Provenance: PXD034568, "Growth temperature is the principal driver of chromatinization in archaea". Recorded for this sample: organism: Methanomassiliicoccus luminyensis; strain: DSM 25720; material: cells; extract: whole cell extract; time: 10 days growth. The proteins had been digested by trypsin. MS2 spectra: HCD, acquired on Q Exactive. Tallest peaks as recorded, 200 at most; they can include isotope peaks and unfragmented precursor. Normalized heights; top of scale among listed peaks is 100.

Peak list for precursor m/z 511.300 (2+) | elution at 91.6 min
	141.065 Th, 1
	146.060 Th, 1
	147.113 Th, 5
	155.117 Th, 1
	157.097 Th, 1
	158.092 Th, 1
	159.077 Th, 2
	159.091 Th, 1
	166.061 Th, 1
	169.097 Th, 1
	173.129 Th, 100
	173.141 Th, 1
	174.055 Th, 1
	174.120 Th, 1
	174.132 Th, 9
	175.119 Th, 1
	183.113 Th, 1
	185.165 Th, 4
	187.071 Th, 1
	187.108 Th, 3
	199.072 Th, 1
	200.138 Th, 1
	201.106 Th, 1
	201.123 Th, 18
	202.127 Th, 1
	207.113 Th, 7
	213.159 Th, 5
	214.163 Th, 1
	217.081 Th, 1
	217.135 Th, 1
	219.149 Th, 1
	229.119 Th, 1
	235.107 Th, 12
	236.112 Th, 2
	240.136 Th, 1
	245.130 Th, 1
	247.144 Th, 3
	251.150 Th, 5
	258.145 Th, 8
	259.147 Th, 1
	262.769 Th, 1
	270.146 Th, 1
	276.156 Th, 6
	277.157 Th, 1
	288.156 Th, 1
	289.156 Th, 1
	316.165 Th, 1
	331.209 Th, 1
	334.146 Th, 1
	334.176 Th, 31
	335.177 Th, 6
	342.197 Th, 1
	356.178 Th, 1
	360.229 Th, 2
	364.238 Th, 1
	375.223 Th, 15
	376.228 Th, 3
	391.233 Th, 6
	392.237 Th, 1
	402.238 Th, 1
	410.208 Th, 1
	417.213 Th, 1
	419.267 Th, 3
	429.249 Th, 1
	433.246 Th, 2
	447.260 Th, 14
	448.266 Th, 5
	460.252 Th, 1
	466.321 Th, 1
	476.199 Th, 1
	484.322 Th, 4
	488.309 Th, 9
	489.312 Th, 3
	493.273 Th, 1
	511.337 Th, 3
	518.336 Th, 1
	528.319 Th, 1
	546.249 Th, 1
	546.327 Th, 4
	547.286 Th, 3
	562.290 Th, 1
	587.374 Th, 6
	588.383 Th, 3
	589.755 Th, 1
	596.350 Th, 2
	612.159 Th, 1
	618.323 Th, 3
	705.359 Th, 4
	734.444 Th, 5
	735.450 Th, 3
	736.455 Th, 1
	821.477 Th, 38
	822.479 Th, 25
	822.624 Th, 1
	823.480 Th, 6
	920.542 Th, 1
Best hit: TVSFVIVEK [99%]
Mods: none; Matched intensity: 81%; Bonds covered: 8 of 8; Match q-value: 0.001; Residues the ladder does not order: none
Fragment assignments:
- 147.113: y(1)
- 169.097: int. VS-H2O
- 173.129: a(2)
- 183.113: b(2)-H2O
- 185.165: int. VI-CO
- 187.108: int. VS
- 201.123: b(2)
- 202.127: b(2) isotope
- 207.113: int. SF-CO
- 213.159: int. VI
- 214.163: int. VI isotope
- 219.149: int. FV-CO
- 229.119: int. VE
- 235.107: int. SF
- 236.112: int. SF isotope
- 247.144: int. FV
- 258.145: y(2)-H2O
- 259.147: y(2)-H2O isotope
- 270.146: b(3)-H2O
- 276.156: y(2)
- 277.157: y(2) isotope
- 288.156: b(3)
- 316.165: int. VSF-H2O
- 334.176: int. VSF
- 335.177: int. VSF isotope
- 360.229: int. FVI
- 375.223: y(3)
- 376.228: y(3) isotope
- 402.238: y(7)-H2O 2+
- 417.213: b(4)-H2O
- 433.246: int. VSFV
- 447.260: int. SFVI
- 448.266: int. SFVI isotope
- 488.309: y(4)
- 489.312: y(4) isotope
- 587.374: y(5)
- 734.444: y(6)
- 735.450: y(6) isotope
- 736.455: y(6) 2nd isotope
- 821.477: y(7)
- 822.479: y(7) isotope
- 823.480: y(7) 2nd isotope
- 920.542: y(8)